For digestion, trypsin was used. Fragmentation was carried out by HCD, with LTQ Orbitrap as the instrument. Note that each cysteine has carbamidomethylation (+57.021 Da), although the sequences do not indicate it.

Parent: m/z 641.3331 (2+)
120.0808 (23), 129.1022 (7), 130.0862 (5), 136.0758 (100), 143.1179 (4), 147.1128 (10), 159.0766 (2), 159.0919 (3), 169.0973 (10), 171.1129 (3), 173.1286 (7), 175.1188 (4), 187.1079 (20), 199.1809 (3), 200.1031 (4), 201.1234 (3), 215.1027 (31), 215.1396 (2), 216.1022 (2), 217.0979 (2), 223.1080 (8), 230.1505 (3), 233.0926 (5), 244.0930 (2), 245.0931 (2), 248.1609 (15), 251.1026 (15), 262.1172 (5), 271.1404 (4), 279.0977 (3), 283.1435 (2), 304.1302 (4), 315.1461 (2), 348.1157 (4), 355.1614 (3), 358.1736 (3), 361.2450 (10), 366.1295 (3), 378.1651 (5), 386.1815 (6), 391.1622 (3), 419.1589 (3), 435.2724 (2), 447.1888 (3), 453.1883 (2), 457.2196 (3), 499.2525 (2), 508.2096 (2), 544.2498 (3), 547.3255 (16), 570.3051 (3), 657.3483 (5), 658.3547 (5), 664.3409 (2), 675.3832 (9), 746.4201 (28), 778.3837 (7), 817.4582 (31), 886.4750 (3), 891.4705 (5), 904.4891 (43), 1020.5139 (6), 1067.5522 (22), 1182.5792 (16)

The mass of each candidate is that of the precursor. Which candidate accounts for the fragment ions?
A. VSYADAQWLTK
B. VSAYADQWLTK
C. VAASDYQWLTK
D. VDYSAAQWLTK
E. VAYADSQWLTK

Candidate D. Looking at matched b and y ions, we get 8 for A, 7 for B, 7 for C, 12 for D and 7 for E.

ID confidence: 99%
Ion assignments: {"129.1022": "y1-H2O", "130.0862": "y1-NH3", "136.0758": "immonium Y", "147.1128": "y1", "159.0766": "internal-SA", "159.0919": "immonium W", "187.1079": "a2", "200.1031": "internal-AQ", "215.1027": "b2", "215.1396": "internal-LT", "223.1080": "internal-YS-CO", "230.1505": "y2-H2O", "233.0926": "internal-YS-H2O", "248.1609": "y2", "251.1026": "internal-YS", "271.1404": "internal-AAQ", "279.0977": "internal-DY", "315.1461": "internal-QW", "358.1736": "internal-SAAQ", "361.2450": "y3", "366.1295": "internal-DYS", "378.1651": "b3", "386.1815": "internal-AQW", "447.1888": "b4-H2O", "457.2196": "internal-AAQW", "547.3255": "y4", "658.3547": "y5-NH3", "675.3832": "y5", "746.4201": "y6", "817.4582": "y7", "886.4750": "y8-H2O", "904.4891": "y8", "1067.5522": "y9", "1182.5792": "y10"}